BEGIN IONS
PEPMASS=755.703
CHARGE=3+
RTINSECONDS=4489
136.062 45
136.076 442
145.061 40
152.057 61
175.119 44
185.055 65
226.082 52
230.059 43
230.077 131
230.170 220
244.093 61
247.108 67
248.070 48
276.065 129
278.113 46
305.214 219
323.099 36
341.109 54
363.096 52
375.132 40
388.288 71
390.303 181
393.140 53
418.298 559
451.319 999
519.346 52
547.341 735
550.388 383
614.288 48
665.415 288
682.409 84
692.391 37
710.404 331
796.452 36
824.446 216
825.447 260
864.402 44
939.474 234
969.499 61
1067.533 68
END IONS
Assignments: 451.319 = y1+ | 550.388 = y2+ | 665.415 = y3+ | 825.447 = y4+ | 969.499 = y6+ | 418.298 = b1+ | 547.341 = b2+ | 710.404 = b3+ | 824.446 = b4+ | 939.474 = b5+ | 1067.533 = b6+ | 692.391 = b3-H2O+ | 390.303 = a1+ | 519.346 = a2+ | 682.409 = a3+ | 796.452 = a4+ | 145.061 = int. GS | 230.059 = int. SC(cam)-H2O | 230.077 = int. ND | 244.093 = int. DQ | 248.070 = int. SC(cam) | 276.065 = int. C(cam)D | 278.113 = int. YN | 363.096 = int. SC(cam)D | 375.132 = int. C(cam)DV | 393.140 = int. YND | 136.076 = Imm-Y | 305.214 = whole tag
Leading candidate: (tmtpro)-IEYNDQNDGSC(cam)DVK(tmtpro) (confident, 99%)
Theoretical neutral mass: 2264.0876 Da | Intensity explained: 88% | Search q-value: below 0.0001 | Protein match: Filamin-B (FLNB, O75369) | Neutral mass: 2264.087 Da | Residues the ladder does not order: N7-D8, G9-S10

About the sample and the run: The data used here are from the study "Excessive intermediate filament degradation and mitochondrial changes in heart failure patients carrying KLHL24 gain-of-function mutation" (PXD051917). The sample originates from Homo sapiens. Proteins were digested with trypsin. The mass spectrometer used was Orbitrap Exploris 480, with HCD as the fragmentation method.